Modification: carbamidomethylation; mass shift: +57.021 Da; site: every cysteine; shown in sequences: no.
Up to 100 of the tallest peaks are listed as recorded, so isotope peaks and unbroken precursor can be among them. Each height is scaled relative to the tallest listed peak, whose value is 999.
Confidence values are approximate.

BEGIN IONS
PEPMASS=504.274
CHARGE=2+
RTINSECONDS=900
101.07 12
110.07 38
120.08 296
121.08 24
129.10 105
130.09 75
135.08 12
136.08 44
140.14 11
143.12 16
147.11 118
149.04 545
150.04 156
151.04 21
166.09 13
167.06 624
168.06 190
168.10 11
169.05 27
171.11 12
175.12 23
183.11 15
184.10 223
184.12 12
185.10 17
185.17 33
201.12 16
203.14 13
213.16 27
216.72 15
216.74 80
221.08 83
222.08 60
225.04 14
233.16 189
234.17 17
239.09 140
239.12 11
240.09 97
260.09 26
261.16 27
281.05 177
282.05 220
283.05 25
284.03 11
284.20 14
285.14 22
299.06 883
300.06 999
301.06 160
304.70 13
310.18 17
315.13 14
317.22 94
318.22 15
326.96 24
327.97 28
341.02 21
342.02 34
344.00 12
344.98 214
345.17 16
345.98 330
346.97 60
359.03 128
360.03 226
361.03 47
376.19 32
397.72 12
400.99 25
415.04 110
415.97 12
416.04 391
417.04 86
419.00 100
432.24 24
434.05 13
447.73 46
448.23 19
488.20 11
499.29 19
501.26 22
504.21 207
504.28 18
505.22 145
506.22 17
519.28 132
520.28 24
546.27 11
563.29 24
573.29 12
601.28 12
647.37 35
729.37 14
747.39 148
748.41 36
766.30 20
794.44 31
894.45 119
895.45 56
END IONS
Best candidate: IFK(succ)SDGLK
Estimated confidence: 99%
Other contenders: none close
Molecular formula: C46H74N10O15
Monoisotopic mass: 1006.5335 Da
Bond coverage: 6 of 7
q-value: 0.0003
Protein's organism: Mus musculus
Precursor neutral mass: 1006.533 Da
Identified fragments: y_1 +K at 147.11, y_3 +GL at 317.22, y_4 +D at 432.24, y_5 +S at 519.28, y_6 +K(succ) at 747.39, y_7 +F at 894.45, y_7^2+ at 447.73, b_2 +IF at 261.16, y_1-H2O at 129.10, y_1-NH3 at 130.09, y_6-H2O at 729.37, a_2 at 233.16, immonium F at 120.08, immonium F 13C at 121.08, a_2 13C at 234.17, y_3 13C at 318.22, y_7^2+ 13C at 448.23, y_5 13C at 520.28, y_7 13C at 895.45

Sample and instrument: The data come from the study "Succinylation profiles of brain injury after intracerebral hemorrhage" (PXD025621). The biological source of the sample is Mus musculus. Protease: trypsin. The peptide ions were fragmented by HCD; the mass spectrometer was Q Exactive HF.